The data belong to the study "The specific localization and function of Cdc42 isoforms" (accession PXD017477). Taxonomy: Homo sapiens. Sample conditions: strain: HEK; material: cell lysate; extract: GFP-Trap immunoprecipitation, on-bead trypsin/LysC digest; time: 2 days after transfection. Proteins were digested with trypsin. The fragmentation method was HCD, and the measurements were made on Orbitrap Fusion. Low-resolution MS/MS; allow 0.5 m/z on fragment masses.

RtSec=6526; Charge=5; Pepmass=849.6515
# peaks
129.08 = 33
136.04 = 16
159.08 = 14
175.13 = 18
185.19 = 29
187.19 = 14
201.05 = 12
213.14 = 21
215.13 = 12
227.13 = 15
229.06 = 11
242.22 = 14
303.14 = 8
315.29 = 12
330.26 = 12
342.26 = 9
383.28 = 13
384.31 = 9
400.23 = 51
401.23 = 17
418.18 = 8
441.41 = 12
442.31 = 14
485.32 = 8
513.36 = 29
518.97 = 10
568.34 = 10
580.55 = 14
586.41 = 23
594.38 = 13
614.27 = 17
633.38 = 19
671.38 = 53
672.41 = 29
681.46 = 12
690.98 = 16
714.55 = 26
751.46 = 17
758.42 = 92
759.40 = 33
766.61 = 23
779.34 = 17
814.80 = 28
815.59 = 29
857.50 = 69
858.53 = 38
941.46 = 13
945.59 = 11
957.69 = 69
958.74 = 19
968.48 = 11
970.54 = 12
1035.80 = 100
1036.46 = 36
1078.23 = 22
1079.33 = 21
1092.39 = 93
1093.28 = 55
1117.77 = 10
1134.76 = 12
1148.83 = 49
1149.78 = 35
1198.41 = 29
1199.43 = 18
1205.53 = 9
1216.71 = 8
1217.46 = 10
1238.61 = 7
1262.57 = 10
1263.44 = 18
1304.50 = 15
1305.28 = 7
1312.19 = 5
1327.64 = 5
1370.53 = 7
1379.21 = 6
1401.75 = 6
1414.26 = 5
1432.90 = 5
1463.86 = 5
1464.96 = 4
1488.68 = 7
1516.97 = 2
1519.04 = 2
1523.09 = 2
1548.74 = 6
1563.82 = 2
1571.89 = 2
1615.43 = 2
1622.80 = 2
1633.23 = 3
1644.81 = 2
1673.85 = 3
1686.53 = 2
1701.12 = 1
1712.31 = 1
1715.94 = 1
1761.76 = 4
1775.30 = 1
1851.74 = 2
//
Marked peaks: 129.08 is a1; 159.08 is Imm-W; 175.13 is y1; 303.14 is y2; 383.28 is y3-NH3; 400.23 is y3; 401.23 is y3 iso1; 513.36 is y4; 614.27 is y5; 671.38 is y6; 672.41 is y6 iso1; 690.98 is b20^3+; 758.42 is y7; 759.40 is y7 iso1; 779.34 is b14^2+; 857.50 is y8; 858.53 is y8 iso1; 957.69 is b18^2+; 970.54 is y9; 1035.80 is b20^2+; 1092.39 is b21^2+ or b31^3+; 1148.83 is b22^2+; 1198.41 is b23^2+; 1262.57 is b24^2+; 1379.21 is b26^2+; 1401.75 is y13; 1463.86 is b28-H2O^2+; 1488.68 is y14
Proposed sequence: RRHEGLPGLAVQWGAIGDVGILVETMSTNDTIVSGTLPQR
Conf.: 99%
Formula: C184H303N55O58S
Intensity explained: 52%
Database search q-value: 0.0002
Protein match: Fatty acid synthase (FASN, P49327)
Position in protein: 2048-2087